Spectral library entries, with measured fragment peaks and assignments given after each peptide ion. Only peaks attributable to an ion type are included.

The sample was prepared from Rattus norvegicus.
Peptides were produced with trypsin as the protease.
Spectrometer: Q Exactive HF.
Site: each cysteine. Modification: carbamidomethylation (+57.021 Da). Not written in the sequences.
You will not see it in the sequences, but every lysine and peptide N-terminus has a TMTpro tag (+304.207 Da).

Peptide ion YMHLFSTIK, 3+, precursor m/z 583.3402
110.071   100 [immonium H] | 120.081   13 [immonium F] | 305.215   10 [cleaved tag] | 440.283   5 [a1] | 451.320   41 [y1] | 468.278   23 [b1]
564.404   17 [y2] | 571.323   5 [a2] | 599.318   85 [b2] | 665.452   10 [y3] | 708.382   20 [a3] | 736.377   77 [b3]
752.484   21 [y4] | 821.467   4 [a4] | 849.461   15 [b4] | 899.552   16 [y5] | 996.530   6 [b5] | 1065.552   6 [b6-H2O]
Probability correct: 0.99

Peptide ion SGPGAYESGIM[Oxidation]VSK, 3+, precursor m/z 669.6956
136.076   52 [immonium Y] | 293.113   8 [internal-YE] | 305.215   10 [cleaved tag] | 318.148   6 [internal-GIM[Oxidation]] | 392.247   7 [b1] | 449.268   8 [b2]
451.320   32 [y1] | 538.352   88 [y2] | 603.342   22 [b4] | 637.421   45 [y3] | 646.385   10 [a5] | 674.380   100 [b5]
720.458   31 [y4-CH4SO] | 784.456   24 [y4] | 809.448   7 [a6] | 837.443   46 [b6] | 966.486   32 [b7] | 1035.505   7 [b8-H2O]
1053.518   14 [b8] | 1092.529   21 [b9-H2O] | 1110.540   47 [b9] | 1205.619   20 [b10-H2O] | 1223.625   8 [b10]
Probability correct: 0.99

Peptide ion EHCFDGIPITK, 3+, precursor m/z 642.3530
110.071   33 [immonium H] | 120.081   11 [immonium F] | 305.215   11 [cleaved tag] | 366.177   7 [b3²⁺] | 434.258   25 [b1] | 451.321   40 [y1]
543.322   15 [a2] | 552.368   100 [y2] | 571.317   50 [b2] | 665.453   8 [y3] | 762.506   26 [y4]
Probability correct: 0.99

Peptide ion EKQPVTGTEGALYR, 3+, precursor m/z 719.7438
175.119   9 [y1] | 305.215   7 [cleaved tag] | 579.325   10 [y5] | 866.436   9 [y8] | 966.624   7 [a3] | 967.484   21 [y9]
994.618   20 [b3] | 1163.606   39 [y11] | 1190.739   10 [b5] | 1635.921   6 [b10] | 1706.956   10 [b11] | 1723.967   8 [y13]
2157.220   100 [prec]
Probability correct: 0.99